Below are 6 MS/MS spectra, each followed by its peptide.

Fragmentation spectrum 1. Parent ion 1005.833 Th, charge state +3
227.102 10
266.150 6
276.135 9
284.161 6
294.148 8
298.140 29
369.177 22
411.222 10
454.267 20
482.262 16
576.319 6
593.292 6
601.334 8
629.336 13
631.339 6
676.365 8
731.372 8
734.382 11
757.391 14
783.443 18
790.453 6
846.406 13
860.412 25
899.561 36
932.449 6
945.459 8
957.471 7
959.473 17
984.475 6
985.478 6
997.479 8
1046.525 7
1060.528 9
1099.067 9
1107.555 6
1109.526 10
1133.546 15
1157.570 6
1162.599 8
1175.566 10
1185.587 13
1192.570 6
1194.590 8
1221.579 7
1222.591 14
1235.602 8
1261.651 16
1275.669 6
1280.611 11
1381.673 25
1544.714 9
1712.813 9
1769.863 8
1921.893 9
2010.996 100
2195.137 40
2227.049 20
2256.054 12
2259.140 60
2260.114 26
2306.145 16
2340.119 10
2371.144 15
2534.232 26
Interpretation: ALSYQLIGDDLGGPAYTFSSIAQTDHFK
Certainty: highly likely
Species: Sordaria macrospora | Stretches of unproven order: A1-L6, G8-G12, P14-A15, S20-I21, A22-K28
Annotated peaks:
b6	676.37
y7	846.41
y9	1046.53
y10	1133.55
y11	1280.61
y12	1381.67
y13	1544.71
y15	1712.81
y16	1769.86
y21	2227.05
y22	2340.12

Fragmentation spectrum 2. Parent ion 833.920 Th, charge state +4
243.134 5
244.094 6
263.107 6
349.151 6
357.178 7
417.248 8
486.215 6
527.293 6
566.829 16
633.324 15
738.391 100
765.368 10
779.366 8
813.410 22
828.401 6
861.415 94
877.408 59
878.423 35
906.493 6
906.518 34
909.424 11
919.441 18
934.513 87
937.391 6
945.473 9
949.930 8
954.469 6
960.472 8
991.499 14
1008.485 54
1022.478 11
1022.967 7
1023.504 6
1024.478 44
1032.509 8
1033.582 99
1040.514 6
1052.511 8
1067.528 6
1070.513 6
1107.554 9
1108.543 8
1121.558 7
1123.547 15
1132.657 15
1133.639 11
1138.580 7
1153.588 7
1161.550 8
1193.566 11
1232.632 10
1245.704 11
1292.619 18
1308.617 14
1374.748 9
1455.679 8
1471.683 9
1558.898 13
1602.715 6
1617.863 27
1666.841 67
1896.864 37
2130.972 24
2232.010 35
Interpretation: AAIRDPNPVVVLENELMYGQVFPM[+15.9949]SEAAQK
Certainty: highly likely
Next best: AAIRDPNPVVVLENELM[+15.9949]YGQVFPMSEAAQK [less likely]
The site of the modification is ambiguous.
Species: Sordaria macrospora | Stretches of unproven order: A1-D5, P6-N7, P8-V9, L12-E15, G19-Q20, P23-M24, S25-E26, A27-K30
Annotated peaks for the leading candidate:
int(LE)	243.13
int(EN)	244.09
int(YGQ)	349.15
int(LEN)	357.18
y4	417.25
b5	527.29
b11++	566.83
y6	633.32
b7	738.39
y8-CH4SO	813.41
y8	877.41
a9	906.52
b9	934.51
y9	1024.48
b10	1033.58
y10	1123.55
b11	1132.66
y12	1308.62
y13	1471.68
y14	1602.72
b15	1617.86
parent++	1666.84

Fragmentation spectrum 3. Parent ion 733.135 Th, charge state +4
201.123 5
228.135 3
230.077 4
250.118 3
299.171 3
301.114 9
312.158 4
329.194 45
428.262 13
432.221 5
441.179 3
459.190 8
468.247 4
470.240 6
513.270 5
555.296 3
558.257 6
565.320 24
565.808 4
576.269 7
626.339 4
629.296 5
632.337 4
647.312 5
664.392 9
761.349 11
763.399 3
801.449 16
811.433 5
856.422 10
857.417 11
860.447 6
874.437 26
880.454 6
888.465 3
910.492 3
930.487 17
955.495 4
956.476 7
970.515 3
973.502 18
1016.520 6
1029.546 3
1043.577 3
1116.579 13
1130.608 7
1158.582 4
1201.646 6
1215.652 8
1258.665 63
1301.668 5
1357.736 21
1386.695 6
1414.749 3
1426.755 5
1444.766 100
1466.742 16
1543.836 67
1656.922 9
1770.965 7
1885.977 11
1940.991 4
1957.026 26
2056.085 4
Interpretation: EVTM[+15.9949]VANLVADNLVSVGASLEHVHVPGR
Certainty: almost certain
Species: Sordaria macrospora | Stretches of unproven order: E1-V5, P26-R28
Annotated peaks:
a2	201.12
int(NL)	228.14
int(DN)	230.08
int(ANL)	299.17
int(ADN)	301.11
b3-H2O	312.16
y3	329.19
y4	428.26
b4-H2O	459.19
b5-H2O	558.26
y5	565.32
y10++	565.81
b5	576.27
b6-H2O	629.30
b6	647.31
y6	664.39
b7	761.35
y7	801.45
b8-H2O	856.42
b8	874.44
y8	930.49
b9-H2O	955.50
b9-NH3	956.48
b9	973.50
y9	1043.58
y10	1130.61
y11	1201.65
y12	1258.67
y13	1357.74
b13	1386.70
y14-H2O	1426.76
y14	1444.77
y15	1543.84
y16	1656.92
y17	1770.97
y18	1885.98
y19	1957.03
y20	2056.09

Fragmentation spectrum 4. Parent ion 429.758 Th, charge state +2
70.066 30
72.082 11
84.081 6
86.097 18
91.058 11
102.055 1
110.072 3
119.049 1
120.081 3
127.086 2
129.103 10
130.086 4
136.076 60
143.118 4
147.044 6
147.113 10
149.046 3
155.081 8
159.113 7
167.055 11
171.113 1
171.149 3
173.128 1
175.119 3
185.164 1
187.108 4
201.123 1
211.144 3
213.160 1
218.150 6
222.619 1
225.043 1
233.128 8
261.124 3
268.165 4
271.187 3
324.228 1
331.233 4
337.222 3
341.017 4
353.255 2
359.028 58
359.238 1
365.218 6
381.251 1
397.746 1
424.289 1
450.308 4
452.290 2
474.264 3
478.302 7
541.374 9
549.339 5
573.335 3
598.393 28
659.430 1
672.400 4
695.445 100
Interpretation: YPGPLLAK
Certainty: almost certain
Species: Sordaria macrospora | Stretches of unproven order: P4-L5
Annotated peaks:
immonium P	70.07
immonium K-NH3	84.08
immonium L/I	86.10
int(PG-CO)	127.09
y1-H2O	129.10
y1-NH3	130.09
immonium Y	136.08
y1	147.11
int(PG)	155.08
y2-NH3	201.12
int(PL)	211.14
y2	218.15
a2	233.13
b2	261.12
int(GPL)	268.17
y5++	271.19
int(PLL)	324.23
y3	331.23
int(PGPL)	365.22
int(GPLL)	381.25
int(PGPLL)	478.30
y5	541.37
int(PGPLLA)	549.34
y6	598.39
y7	695.45

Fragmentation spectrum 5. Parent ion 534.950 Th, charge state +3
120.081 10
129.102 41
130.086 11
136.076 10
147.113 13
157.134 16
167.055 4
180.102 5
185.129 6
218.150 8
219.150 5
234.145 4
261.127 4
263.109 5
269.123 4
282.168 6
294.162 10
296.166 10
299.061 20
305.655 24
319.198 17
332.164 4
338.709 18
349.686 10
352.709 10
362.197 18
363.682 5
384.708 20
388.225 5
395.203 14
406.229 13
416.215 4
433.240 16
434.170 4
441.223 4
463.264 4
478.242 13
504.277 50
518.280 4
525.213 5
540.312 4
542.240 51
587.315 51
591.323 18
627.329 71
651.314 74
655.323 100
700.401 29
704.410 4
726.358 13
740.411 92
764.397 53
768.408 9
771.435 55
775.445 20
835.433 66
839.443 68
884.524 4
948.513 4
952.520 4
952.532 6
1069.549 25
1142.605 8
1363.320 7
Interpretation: KEHM[+15.9949]LIAIM[+15.9949]ANTAK
Certainty: almost certain
Species: Sordaria macrospora | Stretches of unproven order: K1-H3
Annotated peaks:
y1-H2O	129.10
y1-NH3	130.09
y1	147.11
int(IA-CO)	157.13
int(IA)	185.13
y2	218.15
int(M[+15.9949]L)	261.13
b4-NH3++	263.11
y3	319.20
int(AIM[+15.9949])	332.16
b6++	384.71
b3	395.20
y4-NH3	416.22
y4	433.24
int(M[+15.9949]ANT)	434.17
b4-CH4SO	478.24
y5	504.28
b4-NH3	525.21
b4	542.24
y6-CH4SO	587.32
b5-CH4SO	591.32
a5	627.33
y6	651.31
b5	655.32
y7-CH4SO	700.40
b6-CH4SO	704.41
a6	740.41
y7	764.40
b6	768.41
y8-CH4SO	771.44
b7-CH4SO	775.45
y8	835.43
b7	839.44
y9-CH4SO	884.52
y9	948.51
b8	952.53

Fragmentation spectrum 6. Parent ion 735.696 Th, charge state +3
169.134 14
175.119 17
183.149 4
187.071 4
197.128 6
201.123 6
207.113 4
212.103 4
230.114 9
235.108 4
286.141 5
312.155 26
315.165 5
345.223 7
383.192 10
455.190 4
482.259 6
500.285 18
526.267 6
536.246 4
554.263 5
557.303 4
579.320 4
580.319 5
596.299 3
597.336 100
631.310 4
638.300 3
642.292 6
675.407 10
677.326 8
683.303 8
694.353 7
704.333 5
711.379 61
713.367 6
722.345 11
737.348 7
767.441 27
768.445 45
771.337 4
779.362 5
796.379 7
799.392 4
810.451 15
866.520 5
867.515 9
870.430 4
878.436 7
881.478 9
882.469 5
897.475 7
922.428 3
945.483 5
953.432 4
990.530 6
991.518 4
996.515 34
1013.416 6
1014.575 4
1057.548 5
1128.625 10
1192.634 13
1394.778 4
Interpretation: FSYGVELGC[+57.0215]PVDAVNPPLDR
Certainty: almost certain
Species: Sordaria macrospora | Stretches of unproven order: F1-S2, Y3-G4, G8-C9, P10-V11, P17-D19
Annotated peaks:
int(PV-CO)	169.13
y1	175.12
int(DA)	187.07
int(PV)	197.13
a2	207.11
int(NP)	212.10
b2	235.11
int(GVE)	286.14
int(PVD)	312.16
int(PVDA)	383.19
b4	455.19
int(PVDAV)	482.26
y4	500.29
a5	526.27
b5-H2O	536.25
b5	554.26
y5-H2O	579.32
y5-NH3	580.32
y5	597.34
b6	683.30
y6-NH3	694.35
y6	711.38
b7	796.38
y7	810.45
y8	881.48
y9	996.52
y11	1192.63

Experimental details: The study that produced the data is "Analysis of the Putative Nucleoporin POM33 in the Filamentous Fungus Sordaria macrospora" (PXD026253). Species sampled: Sordaria macrospora. The study asks which proteins interact with the putative nucleoporin POM33 in Sordaria macrospora, and whether it anchors the STRIPAK complex. TagRFP-T pulldowns from a POM33-TagRFP-T complemented deletion strain were compared with a free TagRFP-T control strain, with three biological replicates in two independent experiments, followed by label-free quantification. The digestion used trypsin. For these measurements the instrument was Q Exactive HF. Fragments with a clear isotope pattern were recalculated as singly charged ions.